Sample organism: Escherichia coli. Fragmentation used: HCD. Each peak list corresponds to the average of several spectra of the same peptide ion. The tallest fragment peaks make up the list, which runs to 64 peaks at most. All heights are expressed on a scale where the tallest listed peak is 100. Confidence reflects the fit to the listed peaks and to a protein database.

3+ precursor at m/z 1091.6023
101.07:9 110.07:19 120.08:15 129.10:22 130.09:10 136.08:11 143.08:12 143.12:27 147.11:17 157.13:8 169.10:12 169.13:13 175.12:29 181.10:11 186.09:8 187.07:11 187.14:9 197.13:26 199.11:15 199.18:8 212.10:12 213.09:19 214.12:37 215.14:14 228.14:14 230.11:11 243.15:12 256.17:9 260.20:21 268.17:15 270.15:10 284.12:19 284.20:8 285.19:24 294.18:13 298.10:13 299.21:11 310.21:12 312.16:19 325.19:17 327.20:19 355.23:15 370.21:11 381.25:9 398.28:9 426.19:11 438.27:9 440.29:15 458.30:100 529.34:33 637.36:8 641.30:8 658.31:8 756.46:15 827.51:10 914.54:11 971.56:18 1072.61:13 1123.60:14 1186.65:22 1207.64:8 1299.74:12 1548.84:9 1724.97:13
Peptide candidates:
#1 VAAALGATLLLEHC(cam)KPDVIIN(deam)TGSAGGLAPTLK (confidence 90%)
Calculated mass: 3271.7850 Da
From protein: 5'-methylthioadenosine/S-adenosylhomocysteine nucleosidase (mtnN, P0AF12)
Protein's organism: Escherichia coli
Order not shown by the fragments: V1-K15, P16-N21, G26-L28, P30-T31
Peak annotations:
147.11  y1 +K
260.20  y2 +L
458.30  y4 +PT
529.34  y5 +A
756.46  y8 +GGL
827.51  y9 +A
914.54  y10 +S
971.56  y11 +G
1072.61  y12 +T
1724.97  y18
1548.84  b15
129.10  y1-H2O
130.09  y1-NH3
440.29  y4-H2O
256.17  y5-H2O++
637.36  b8-H2O
143.12  a2
186.09  int AGG
212.10  int GAT-H2O
214.12  int AAA
228.14  int GGL
230.11  int GAT
270.15  int APT
312.16  int PDV
327.20  int AAAL
426.19  int HC(cam)K
110.07  imm. H